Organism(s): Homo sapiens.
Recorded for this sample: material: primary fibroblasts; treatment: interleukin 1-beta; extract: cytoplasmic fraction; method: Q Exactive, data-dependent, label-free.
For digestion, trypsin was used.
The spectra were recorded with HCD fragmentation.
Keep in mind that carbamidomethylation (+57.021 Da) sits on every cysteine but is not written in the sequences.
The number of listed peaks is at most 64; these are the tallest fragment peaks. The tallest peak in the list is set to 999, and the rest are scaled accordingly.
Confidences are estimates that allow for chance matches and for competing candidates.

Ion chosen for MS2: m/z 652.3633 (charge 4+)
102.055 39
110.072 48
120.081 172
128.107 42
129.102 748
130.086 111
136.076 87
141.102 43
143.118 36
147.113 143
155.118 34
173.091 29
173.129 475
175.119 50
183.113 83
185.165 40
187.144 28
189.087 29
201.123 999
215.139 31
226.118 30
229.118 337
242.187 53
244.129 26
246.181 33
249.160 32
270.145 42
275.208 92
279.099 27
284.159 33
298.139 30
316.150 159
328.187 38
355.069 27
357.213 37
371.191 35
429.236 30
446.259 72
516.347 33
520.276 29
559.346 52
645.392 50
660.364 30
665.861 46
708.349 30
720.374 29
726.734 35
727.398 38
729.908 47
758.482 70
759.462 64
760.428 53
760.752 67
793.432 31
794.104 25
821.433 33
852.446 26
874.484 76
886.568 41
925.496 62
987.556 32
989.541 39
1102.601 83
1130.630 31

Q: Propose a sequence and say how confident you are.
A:
* DLVTSLKDYIKAEEDKLEQIKK	0.99

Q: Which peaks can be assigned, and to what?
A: a2 (201.12) | y1-H2O (129.10) | b2 (229.12) | y1 (147.11) | y1-NH3 (130.09) | y2 (275.21) | imm. Y (136.08) | y6 (758.48) | y15++ (925.50) | y19+++ (760.43) | internal LK (242.19) | y5 (645.39) | y12++ (729.91) | y11++ (665.86) | y7 (886.57) | y16++ (989.54) | imm. E (102.06) | b3 (328.19) | internal LKD (357.21) | y18+++ (726.73) | internal LEQ (371.19) | y4 (516.35) | y9 (1130.63) | y20+++ (793.43) | b4 (429.24) | internal TS (189.09) | internal LKDY (520.28) | internal DY (279.10) | internal KD (244.13)

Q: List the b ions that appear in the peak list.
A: b2, b3 and b4.

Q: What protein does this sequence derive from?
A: Prolyl 4-hydroxylase subunit alpha-1 (P4HA1, P13674), residues 37 to 58.